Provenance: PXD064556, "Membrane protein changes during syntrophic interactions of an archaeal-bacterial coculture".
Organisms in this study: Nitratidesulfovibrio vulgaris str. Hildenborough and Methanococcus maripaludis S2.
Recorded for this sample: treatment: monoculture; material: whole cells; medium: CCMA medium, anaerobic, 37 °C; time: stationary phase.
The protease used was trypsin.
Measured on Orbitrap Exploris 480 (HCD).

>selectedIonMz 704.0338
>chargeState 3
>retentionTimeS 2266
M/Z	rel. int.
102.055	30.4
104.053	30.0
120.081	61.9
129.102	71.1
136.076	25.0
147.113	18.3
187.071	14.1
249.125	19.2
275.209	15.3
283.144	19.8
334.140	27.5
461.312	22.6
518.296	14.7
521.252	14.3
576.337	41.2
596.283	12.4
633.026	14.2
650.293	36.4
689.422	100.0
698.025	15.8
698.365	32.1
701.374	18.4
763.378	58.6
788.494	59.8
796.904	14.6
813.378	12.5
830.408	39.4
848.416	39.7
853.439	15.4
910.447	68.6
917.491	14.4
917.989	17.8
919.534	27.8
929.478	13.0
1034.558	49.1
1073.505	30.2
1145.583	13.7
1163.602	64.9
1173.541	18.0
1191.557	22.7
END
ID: EFKLSNEVEDMVLDSVKK, probability 99%
Elemental formula: C92H152N22O32S
Monoisotopic mass: 2109.0664 Da
Share of listed intensity explained: 74%
Taxon: Methanococcus maripaludis
Stretches of unproven order: E1-F2, S5-E7, S15-V16
Ions assigned: {"y1+": 147.113, "y2+": 275.209, "y4+": 461.312, "y5+": 576.337, "y6+": 689.422, "y7+": 788.494, "y8+": 919.534, "y9+": 1034.558, "y10+": 1163.602, "y14++": 796.904, "y15++": 853.439, "y16++": 917.491, "b4+": 518.296, "b7+": 848.416, "b10+": 1191.557, "b10++": 596.283, "y1-H2O+": 129.102, "y10-H2O+": 1145.583, "b6-H2O+": 701.374, "b7-H2O+": 830.408, "b8-H2O+": 929.478, "b10-H2O+": 1173.541, "a1+": 102.055, "a2+": 249.125, "parent-H2O+++": 698.025, "parent-NH3+++": 698.365, "immonium M": 104.053, "immonium F": 120.081, "y16++ isotope": 917.989}